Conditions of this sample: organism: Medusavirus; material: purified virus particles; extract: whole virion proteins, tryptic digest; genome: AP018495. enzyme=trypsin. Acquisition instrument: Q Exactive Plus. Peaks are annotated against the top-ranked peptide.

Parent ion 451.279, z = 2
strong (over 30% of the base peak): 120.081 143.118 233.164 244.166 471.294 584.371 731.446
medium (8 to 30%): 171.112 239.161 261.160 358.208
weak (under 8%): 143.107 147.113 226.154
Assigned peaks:
  120.081 immonium F
  143.118 a(2)
  147.113 y(1)
  171.112 b(2)
  226.154 y(2)-H2O
  233.164 int(LF-CO)
  244.166 y(2)
  261.160 int(LF)
  358.208 y(3)
  471.294 y(4)
  584.371 y(5)
  731.446 y(6)
Proposed peptide: GLFIINPK
Confidence: 99%
Monoisotopic mass: 900.5433 Da | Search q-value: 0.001 | Observed mass: 900.543 Da | Residues whose order the peaks leave open: G1-L2